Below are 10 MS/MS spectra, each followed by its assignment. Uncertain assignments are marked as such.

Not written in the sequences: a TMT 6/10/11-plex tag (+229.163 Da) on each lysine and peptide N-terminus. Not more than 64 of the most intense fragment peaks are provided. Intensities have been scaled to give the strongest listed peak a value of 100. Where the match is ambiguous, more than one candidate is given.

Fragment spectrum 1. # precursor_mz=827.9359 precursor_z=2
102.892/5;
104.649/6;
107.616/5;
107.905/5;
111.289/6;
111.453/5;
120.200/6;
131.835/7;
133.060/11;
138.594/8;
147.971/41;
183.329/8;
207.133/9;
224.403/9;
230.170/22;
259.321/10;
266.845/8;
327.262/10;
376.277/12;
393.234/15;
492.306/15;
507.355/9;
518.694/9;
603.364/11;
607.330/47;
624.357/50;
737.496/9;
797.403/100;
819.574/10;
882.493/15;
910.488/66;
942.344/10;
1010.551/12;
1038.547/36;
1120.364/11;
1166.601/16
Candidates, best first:
  YVSW(+31.99)IQQTIAAN (90%)
Precursor mass error: +0.4 ppm | Matched intensity: 48%
Explained peaks:
133.060 → y1
230.170 → tag ion
393.234 → b1
492.306 → b2
797.403 → b4
882.493 → a5
910.488 → b5
1010.551 → a6
1038.547 → b6
1166.601 → b7

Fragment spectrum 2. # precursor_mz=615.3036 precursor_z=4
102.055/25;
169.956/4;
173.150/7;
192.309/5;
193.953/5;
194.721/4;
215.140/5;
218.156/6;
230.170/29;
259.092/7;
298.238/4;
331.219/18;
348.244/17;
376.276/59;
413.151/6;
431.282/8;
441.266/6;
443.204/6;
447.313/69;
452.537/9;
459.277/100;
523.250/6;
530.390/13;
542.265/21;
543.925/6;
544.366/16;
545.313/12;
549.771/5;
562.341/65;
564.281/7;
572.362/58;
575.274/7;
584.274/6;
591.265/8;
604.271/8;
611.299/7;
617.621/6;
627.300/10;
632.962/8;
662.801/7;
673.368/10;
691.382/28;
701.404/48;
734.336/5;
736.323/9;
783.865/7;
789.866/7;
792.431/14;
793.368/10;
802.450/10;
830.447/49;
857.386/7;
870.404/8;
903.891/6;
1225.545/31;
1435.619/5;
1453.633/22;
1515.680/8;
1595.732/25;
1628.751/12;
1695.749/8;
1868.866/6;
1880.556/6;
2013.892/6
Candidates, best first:
  TQLEELEDELQATEDAK + a calcium ion in place of two protons (+37.947 Da) (site open) (90%)
Explained peaks:
102.055 → E immonium
230.170 → tag ion
259.092 → internal EE
331.219 → b1
376.276 → y1
431.282 → a2
441.266 → b2-18
447.313 → y2
459.277 → b2
544.366 → a3
545.313 → y3-17
562.341 → y3
572.362 → b3
673.368 → y4-18
691.382 → y4
701.404 → b4
792.431 → y5
802.450 → a5
830.447 → b5
870.404 → y13-18^2+
1225.545 → b8
1515.680 → y11
1595.732 → b11
1628.751 → y12

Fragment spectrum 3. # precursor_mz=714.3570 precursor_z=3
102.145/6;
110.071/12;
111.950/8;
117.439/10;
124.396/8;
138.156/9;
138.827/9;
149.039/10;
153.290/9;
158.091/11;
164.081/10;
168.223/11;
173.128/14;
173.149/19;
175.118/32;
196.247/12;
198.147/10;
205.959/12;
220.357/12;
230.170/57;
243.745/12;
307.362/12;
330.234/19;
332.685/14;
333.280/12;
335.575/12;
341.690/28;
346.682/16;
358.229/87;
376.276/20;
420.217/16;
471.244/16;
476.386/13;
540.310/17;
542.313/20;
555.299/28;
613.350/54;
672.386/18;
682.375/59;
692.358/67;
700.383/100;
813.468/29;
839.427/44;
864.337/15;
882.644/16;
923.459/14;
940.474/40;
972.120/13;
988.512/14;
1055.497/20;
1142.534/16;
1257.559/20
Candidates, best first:
  QPSASLADSDTFHH(+15.99)QVR (70%)
  other (30%)
Explained peaks:
110.071 → H immonium
158.091 → y1-17
175.118 → y1
230.170 → tag ion
330.234 → a1
346.682 → y5^2+
358.229 → b1
420.217 → y6^2+
542.313 → b3
555.299 → y4
613.350 → b4
672.386 → a5
682.375 → b5-18
692.358 → y5
700.383 → b5
813.468 → b6
839.427 → y6
940.474 → y7
1055.497 → y8
1142.534 → y9
1257.559 → y10

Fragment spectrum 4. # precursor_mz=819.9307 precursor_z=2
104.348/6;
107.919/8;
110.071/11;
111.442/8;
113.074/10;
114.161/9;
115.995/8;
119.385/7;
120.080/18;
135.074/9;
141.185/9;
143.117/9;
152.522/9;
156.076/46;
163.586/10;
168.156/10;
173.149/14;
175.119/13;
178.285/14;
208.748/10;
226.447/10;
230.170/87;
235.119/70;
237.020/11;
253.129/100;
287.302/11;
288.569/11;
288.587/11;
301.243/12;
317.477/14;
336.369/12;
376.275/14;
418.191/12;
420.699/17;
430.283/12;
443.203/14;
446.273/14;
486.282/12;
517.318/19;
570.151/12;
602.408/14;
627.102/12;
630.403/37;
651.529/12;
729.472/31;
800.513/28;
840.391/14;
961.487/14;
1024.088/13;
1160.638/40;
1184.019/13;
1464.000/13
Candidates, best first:
  VTSLVASASDPEPH (99%)
Precursor mass error: +0.3 ppm | Matched intensity: 53% | Source protein: Transmembrane p24 trafficking protein family member 8 (TMED8, A0A8P0P275) | Specificity: one end was not made by the enzyme
Explained peaks:
110.071 → H immonium
156.076 → y1
230.170 → tag ion
235.119 → y2-18
253.129 → y2
301.243 → a1
430.283 → b2
517.318 → b3
602.408 → a4
630.403 → b4
729.472 → b5
800.513 → b6
1160.638 → b10

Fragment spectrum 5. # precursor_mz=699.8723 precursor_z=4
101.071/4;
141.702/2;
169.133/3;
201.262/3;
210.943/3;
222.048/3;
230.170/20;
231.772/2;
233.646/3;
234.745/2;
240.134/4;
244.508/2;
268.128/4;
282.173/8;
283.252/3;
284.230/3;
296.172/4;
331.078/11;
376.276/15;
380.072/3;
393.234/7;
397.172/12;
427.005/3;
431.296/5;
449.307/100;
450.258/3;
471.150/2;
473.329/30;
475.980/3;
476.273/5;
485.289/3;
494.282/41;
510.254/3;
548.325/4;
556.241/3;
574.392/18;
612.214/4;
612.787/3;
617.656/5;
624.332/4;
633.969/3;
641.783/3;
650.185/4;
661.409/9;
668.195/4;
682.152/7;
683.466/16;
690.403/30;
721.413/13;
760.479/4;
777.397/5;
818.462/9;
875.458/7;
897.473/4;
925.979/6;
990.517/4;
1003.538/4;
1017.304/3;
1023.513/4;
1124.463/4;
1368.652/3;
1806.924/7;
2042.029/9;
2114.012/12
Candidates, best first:
  YTPVQQGPVGINVTYGGDPIPK and a calcium ion in place of two protons (+37.947 Da), position not fixed by the fragments (40%)
  other (60%)
Explained peaks:
101.071 → Q immonium
230.170 → tag ion
376.276 → y1
393.234 → b1
473.329 → y2
476.273 → b2-18
494.282 → b2
683.466 → y4
690.403 → b4
818.462 → b5
875.458 → y6-18
897.473 → y15^2+
925.979 → y16^2+
1003.538 → b7
2114.012 → b18

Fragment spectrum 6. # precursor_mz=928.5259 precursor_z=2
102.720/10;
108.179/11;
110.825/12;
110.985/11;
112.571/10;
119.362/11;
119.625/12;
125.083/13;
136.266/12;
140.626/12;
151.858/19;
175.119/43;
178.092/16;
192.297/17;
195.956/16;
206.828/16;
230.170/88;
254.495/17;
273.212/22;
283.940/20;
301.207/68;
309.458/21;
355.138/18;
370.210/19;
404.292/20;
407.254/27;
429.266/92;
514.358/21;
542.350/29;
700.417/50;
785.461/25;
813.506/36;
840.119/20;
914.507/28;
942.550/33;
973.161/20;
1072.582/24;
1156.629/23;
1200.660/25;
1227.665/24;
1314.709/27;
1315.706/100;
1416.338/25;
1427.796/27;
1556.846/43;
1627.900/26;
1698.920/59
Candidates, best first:
  AQISALEEQLQQIR (99%)
Precursor mass error: +0.3 ppm | Matched intensity: 50% | Source protein: Keratin, type I cytoskeletal 10 (KRT10, P13645) | Specificity: one end was not made by the enzyme
Explained peaks:
175.119 → y1
230.170 → tag ion
273.212 → a1
301.207 → b1
370.210 → internal QLQ
429.266 → b2
514.358 → a3
542.350 → b3
700.417 → b5
785.461 → y6
813.506 → b6
914.507 → y7
942.550 → b7
1156.629 → y9
1227.665 → y10
1314.709 → y11
1427.796 → y12

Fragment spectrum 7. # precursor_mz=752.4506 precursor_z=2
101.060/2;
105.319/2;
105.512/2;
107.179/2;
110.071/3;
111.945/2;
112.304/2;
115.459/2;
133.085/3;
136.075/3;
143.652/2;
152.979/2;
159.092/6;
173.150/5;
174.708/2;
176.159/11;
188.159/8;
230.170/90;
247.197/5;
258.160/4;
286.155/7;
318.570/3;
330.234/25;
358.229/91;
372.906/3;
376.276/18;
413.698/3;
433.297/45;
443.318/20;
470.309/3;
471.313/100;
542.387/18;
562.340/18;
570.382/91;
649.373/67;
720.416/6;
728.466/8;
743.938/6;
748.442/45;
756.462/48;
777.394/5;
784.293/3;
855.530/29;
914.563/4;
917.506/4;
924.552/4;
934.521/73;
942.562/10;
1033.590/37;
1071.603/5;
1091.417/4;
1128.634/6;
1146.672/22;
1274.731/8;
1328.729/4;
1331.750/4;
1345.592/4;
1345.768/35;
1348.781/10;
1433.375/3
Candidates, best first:
  QLVWVSEGK (99%)
Precursor mass error: +0.3 ppm | Matched intensity: 85% | Source protein: Tight junction protein 1 (TJP1, O97758) | Specificity: one end was not made by the enzyme
Explained peaks:
159.092 → W immonium
230.170 → tag ion
258.160 → internal VW-28
286.155 → internal VW
330.234 → a1
358.229 → b1
376.276 → y1
433.297 → y2
443.318 → a2
471.313 → b2
542.387 → a3
562.340 → y3
570.382 → b3
649.373 → y4
728.466 → a4
743.938 → precursor-17^2+
748.442 → y5
756.462 → b4
855.530 → b5
914.563 → a6
924.552 → b6-18
934.521 → y6
942.562 → b6
1033.590 → y7
1071.603 → b7
1128.634 → b8
1146.672 → y8

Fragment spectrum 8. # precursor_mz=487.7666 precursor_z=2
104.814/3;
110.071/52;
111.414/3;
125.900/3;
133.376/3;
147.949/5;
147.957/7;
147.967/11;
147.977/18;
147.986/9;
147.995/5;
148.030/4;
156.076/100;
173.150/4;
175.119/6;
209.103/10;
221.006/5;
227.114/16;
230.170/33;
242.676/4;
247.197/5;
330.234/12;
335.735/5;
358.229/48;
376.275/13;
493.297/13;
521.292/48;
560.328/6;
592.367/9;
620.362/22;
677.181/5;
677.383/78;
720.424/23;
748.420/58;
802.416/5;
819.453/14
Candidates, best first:
  QYVGAAH (99%)
Precursor mass error: +0.2 ppm | Matched intensity: 80% | Specificity: one end was not made by the enzyme
Explained peaks:
110.071 → H immonium
156.076 → y1
209.103 → y2-18
227.114 → y2
230.170 → tag ion
330.234 → a1
358.229 → b1
493.297 → a2
521.292 → b2
592.367 → a3
620.362 → b3
677.383 → b4
720.424 → a5
748.420 → b5
819.453 → b6

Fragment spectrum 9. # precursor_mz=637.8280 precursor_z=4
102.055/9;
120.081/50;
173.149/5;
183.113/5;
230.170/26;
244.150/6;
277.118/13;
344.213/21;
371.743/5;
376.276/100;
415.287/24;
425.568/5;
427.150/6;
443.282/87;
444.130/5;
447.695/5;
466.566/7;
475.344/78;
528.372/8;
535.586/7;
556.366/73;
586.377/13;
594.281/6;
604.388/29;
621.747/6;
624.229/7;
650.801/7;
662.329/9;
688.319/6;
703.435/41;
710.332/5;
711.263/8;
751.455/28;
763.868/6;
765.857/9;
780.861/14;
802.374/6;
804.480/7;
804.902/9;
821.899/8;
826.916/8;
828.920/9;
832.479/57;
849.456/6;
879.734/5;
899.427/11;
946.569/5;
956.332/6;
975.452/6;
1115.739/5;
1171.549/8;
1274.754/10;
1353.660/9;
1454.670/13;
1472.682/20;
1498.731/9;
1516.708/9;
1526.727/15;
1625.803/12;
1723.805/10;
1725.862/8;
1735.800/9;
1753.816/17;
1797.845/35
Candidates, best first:
  NVIFEISPTEEVGDFEVK, carrying a calcium ion in place of two protons (+37.947 Da) at an undetermined site (90%)
Source protein: Ras GTPase-activating-like protein IQGAP1 (IQGAP1, A0A8C0RAA7)
Explained peaks:
102.055 → E immonium
120.081 → F immonium
230.170 → tag ion
277.118 → internal FE
344.213 → b1
376.276 → y1
415.287 → a2
443.282 → b2
475.344 → y2
528.372 → a3
556.366 → b3
586.377 → y3-18
604.388 → y3
650.801 → y9-18^2+
703.435 → b4
710.332 → y10^2+
751.455 → y4
802.374 → y12^2+
804.480 → a5
832.479 → b5
849.456 → y5-17
1498.731 → a11
1516.708 → y11
1526.727 → b11
1625.803 → b12
1797.845 → b14

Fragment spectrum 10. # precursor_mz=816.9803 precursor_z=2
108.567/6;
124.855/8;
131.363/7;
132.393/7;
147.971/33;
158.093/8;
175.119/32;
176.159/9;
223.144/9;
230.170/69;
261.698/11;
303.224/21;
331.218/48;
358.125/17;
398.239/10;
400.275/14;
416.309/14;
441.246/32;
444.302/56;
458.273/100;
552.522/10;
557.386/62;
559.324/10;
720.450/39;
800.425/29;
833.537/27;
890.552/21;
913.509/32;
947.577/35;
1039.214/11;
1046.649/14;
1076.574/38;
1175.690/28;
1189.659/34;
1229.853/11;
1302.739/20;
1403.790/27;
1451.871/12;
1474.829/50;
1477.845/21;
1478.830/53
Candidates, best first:
  TLLYLGGVEPSVR (99%)
Precursor mass error: +0.7 ppm | Matched intensity: 69% | Specificity: one end was not made by the enzyme
Explained peaks:
158.093 → y1-17
175.119 → y1
230.170 → tag ion
303.224 → a1
331.218 → b1
416.309 → a2
441.246 → y4-17
444.302 → b2
458.273 → y4
557.386 → b3
720.450 → b4
800.425 → y8
833.537 → b5
890.552 → b6
913.509 → y9
947.577 → b7
1046.649 → b8
1076.574 → y10
1175.690 → b9
1189.659 → y11
1302.739 → y12

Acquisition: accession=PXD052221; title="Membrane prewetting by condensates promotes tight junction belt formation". The material is from Canis lupus familiaris. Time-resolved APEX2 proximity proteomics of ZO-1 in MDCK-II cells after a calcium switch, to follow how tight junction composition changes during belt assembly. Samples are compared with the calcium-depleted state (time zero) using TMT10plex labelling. APEX2 biotin-phenol labelling, SP3 digestion with trypsin, TMT10plex labelling, high-pH fractionation into 6 fractions, nanoLC on Orbitrap Fusion Lumos, data-dependent acquisition. Proteins were cut into peptides with trypsin. Instrument used: Orbitrap Fusion Lumos.